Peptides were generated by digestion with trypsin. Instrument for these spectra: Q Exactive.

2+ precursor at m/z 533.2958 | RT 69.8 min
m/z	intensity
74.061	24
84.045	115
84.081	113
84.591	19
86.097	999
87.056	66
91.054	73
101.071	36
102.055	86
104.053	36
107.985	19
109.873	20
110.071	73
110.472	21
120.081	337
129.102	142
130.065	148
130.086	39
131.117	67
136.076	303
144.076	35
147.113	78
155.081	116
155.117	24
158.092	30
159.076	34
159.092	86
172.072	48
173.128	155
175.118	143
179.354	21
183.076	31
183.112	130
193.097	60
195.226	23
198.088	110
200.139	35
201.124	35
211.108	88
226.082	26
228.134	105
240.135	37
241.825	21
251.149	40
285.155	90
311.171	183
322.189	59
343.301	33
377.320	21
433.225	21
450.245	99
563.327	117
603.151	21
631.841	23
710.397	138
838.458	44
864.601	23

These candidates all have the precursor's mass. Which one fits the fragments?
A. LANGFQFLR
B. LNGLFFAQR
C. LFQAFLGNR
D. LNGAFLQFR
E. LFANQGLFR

D, i.e. LNGAFLQFR.

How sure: confident
Assignments: 84.045 (imm(Q-NH3)), 86.097 (imm(L/I)), 87.056 (imm(N)), 101.071 (imm(Q)), 120.081 (imm(F)), 144.076 (int. NG-CO), 158.092 (y1-NH3), 172.072 (int. NG), 175.118 (y1), 200.139 (a2), 211.108 (b2-NH3), 228.134 (b2), 285.155 (b3), 322.189 (y2), 450.245 (y3), 563.327 (y4), 710.397 (y5), 838.458 (y7)